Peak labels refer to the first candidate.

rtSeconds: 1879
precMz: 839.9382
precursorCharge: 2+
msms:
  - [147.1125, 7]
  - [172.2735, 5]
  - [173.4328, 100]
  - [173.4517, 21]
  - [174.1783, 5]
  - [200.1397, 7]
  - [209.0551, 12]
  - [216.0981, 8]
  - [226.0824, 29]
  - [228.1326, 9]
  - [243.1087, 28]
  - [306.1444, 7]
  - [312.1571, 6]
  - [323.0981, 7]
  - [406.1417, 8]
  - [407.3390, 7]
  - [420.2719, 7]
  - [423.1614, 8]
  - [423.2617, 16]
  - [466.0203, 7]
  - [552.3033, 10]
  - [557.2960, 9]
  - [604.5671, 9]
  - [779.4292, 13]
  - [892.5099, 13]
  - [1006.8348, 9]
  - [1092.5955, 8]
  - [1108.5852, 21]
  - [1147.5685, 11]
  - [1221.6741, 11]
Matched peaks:
226.08: b2-NH3
243.11: b2
1108.59: y9
423.26: y3
779.43: y6
892.51: y7
1221.67: y10
552.30: y4
147.11: y1
Suggested sequence: NQNTLSEINLEYIK - 99%
Modified residues: none
Elemental formula: C73H119N19O26
Theoretical neutral mass: 1677.8574 Da
Matched intensity: 35%
Bond coverage: 8 of 13
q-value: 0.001
Source protein: lipoate--protein ligase (lplA, Q186L0)
Residues: 44-57
Organism: Clostridioides difficile
Measured neutral mass: 1677.862 Da
Residues the ladder does not order: N1-Q2, N3-T4, S6-E7, N9-L10, Y12-I13

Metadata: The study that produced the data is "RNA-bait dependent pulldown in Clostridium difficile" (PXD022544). This sample is of Clostridioides difficile 630 origin. Sample details: strain: 630; material: cell lysate; extract: RNA-bait pull-down eluate (streptavidin beads). Enzymatic digestion was performed using trypsin. Setup: Orbitrap Fusion, HCD.